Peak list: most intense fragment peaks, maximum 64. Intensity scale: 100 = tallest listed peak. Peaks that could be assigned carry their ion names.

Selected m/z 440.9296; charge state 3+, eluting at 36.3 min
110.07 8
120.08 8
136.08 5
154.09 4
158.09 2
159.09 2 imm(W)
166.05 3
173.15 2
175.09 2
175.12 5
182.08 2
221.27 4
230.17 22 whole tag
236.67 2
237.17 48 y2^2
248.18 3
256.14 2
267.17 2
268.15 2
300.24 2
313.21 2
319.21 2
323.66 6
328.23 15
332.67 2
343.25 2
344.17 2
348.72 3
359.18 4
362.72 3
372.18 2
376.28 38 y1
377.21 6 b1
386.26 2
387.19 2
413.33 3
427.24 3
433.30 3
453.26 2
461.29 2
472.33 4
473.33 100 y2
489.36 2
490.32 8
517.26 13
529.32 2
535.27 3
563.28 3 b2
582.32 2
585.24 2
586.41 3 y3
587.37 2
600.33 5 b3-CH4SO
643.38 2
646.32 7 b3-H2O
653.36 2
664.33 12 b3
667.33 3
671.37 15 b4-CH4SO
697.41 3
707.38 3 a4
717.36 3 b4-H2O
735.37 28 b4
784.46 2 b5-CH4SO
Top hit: [+229.1629]-M[+15.9949]WTALPK[+229.1629] (confidence 0.99)
Mods: a TMT 6/10/11-plex tag on the N-terminus, oxidation on M1 and a TMT 6/10/11-plex tag on K7; Molecular formula: C56[13C]8H103N11[15N]2O14S; Theoretical neutral mass: 1319.7677 Da; Mass error: -0.6 ppm; Explained intensity: 65%; Order taken from the database: none

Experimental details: The sample was obtained from Oceanidesulfovibrio marinus. Recorded for this sample: run type: fraction series; strain: CS1; material: cells. Protein digestion was performed with trypsin. Measured on Q Exactive Plus (HCD).